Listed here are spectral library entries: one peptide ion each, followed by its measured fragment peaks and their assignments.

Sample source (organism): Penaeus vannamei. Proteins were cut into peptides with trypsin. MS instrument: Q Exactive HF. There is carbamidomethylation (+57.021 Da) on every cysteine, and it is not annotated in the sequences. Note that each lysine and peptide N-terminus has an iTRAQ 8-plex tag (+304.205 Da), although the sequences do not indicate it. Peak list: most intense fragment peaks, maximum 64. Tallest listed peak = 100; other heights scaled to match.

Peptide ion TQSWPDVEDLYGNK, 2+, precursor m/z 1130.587
110.07	36	?
136.08	42	imm Y
138.05	17	?
139.09	20	?
141.09	26	?
143.10	32	?
143.11	16	?
145.10	54	?
145.11	16	?
147.11	24	?
149.12	15	?
157.10	12	?
159.10	11	?
163.11	21	?
175.12	17	?
188.11	13	?
190.00	15	?
201.18	100	?
203.10	10	?
203.18	33	?
204.09	20	?
205.19	23	?
219.19	75	?
221.19	21	?
223.20	15	?
253.08	23	?
305.21	39	?
323.22	21	?
362.23	14	?
388.24	32	?
404.28	19	?
406.26	33	b1
418.29	14	?
434.25	12	?
451.31	60	y1
506.32	10	a2
516.31	18	b2-H2O
533.32	12	?
534.32	45	b2
556.23	14	int. PDVED
565.36	15	y2
593.35	13	a3
603.34	28	b3-H2O
621.35	53	b3
622.38	46	y3
761.42	13	?
779.44	41	a4
785.45	20	y4
789.42	37	b4-H2O
798.38	10	?
807.43	47	b4
898.53	26	y5
927.43	12	?
1013.54	12	y6
1019.51	26	b6
1118.59	9	b7
1121.59	10	parent-H2O²⁺
1142.60	11	y7
1149.57	12	?
1241.67	12	y8
1362.64	18	b9
1453.75	33	y10
1955.98	14	?
1956.95	18	?
Estimated confidence: very strong, 99%

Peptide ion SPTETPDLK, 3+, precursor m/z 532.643
101.07	9	?
102.06	14	imm E
110.07	66	?
136.08	35	?
141.09	18	?
143.10	25	?
145.10	32	?
145.11	11	?
147.11	14	?
153.11	14	?
156.08	12	?
157.10	14	?
158.08	17	?
159.09	10	?
159.10	11	?
160.09	27	?
161.11	10	?
163.10	14	?
163.11	19	?
173.13	11	?
175.12	34	?
185.09	11	?
187.11	11	?
201.12	10	?
201.18	57	?
203.18	30	?
205.19	14	?
213.09	27	?
219.19	55	?
221.19	26	?
223.20	15	?
272.17	50	?
304.16	29	?
305.21	36	?
323.22	10	?
362.18	10	?
370.69	20	?
374.23	20	?
376.18	11	?
388.74	15	y4²⁺
392.24	38	b1
404.28	16	?
418.29	22	?
420.24	12	?
431.23	10	?
440.70	20	?
451.31	100	y1
461.30	9	a2
467.23	12	?
538.35	17	?
564.40	21	y2
572.33	10	b3-H2O
586.30	14	?
614.29	15	?
614.38	16	?
640.37	18	?
643.32	16	?
679.43	13	y3
718.37	11	?
719.38	19	b4
740.37	20	?
776.48	15	y4
793.40	13	?
847.41	9	?
Estimated confidence: very strong, 99%

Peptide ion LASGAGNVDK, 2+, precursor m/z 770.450
110.07	15	?
112.09	7	?
136.08	8	?
139.09	10	?
141.09	19	?
143.10	32	?
143.11	15	?
145.10	49	?
145.11	15	?
147.11	21	?
149.12	7	?
157.10	8	?
158.09	8	?
159.10	14	?
161.11	10	?
163.11	26	?
171.08	9	?
175.12	72	?
188.11	13	?
201.18	100	?
202.18	10	?
203.18	35	?
205.19	13	?
219.19	78	?
221.19	22	?
223.20	12	?
253.08	9	?
304.23	8	?
305.21	35	?
323.22	13	?
359.24	13	?
362.23	8	?
390.30	9	a1
404.28	9	?
418.29	68	b1
451.32	60	y1
489.33	27	b2
566.35	13	y2
576.36	9	b3
622.28	11	?
691.89	12	?
704.42	10	b5
739.93	16	?
752.45	9	?
760.95	9	?
761.43	35	b6
762.45	14	?
875.49	11	b7
905.39	14	?
964.54	7	y7
974.56	10	b8
1051.57	17	y8
1089.59	20	b9
1122.60	18	y9
1180.64	8	?
1217.66	10	?
1234.70	11	?
1235.70	48	?
1237.68	8	?
1239.49	42	?
1321.72	15	?
1336.75	9	?
1379.77	8	?
1397.84	9	?
Estimated confidence: very strong, 99%